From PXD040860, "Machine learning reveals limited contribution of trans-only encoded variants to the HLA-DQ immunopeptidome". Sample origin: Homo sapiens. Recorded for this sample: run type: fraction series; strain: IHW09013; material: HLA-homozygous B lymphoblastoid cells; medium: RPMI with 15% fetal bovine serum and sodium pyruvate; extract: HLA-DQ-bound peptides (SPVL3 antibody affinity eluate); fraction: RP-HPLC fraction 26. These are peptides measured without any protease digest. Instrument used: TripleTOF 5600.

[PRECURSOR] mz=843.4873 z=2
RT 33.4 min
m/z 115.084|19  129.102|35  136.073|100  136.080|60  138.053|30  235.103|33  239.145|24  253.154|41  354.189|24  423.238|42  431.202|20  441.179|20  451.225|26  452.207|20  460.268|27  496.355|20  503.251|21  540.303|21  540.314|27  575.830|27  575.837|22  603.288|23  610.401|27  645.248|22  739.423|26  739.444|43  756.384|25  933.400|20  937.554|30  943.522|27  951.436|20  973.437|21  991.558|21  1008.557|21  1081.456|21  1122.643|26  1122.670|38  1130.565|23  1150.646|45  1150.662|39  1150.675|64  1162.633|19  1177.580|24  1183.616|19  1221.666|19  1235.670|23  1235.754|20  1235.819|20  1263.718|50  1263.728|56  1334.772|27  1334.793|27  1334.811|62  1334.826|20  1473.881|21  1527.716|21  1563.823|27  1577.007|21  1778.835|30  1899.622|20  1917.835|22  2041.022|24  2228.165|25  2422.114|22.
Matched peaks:
y4 423.238
b4 496.355
b5 610.401
b6 739.444
b8 937.554
b9 1008.557
b10^2 540.314
b11 1150.662
b11^2 575.830
b12 1263.728
b13 1334.772
b8-H2O^2 460.268
b9-NH3 991.558
a11 1122.670
a12 1235.754
immonium Y 136.073
Peptide matches:
1) LRIINEPTAAAIAYGL (confidence 99%)
PTMs: none | Chemical formula: C77H128N20O22 | Mass error: +5.2 ppm | Share of listed intensity explained: 30% | Bonds covered: 9 of 15 | Residues whose order the peaks leave open: L1-I4, P7-T8, Y14-L16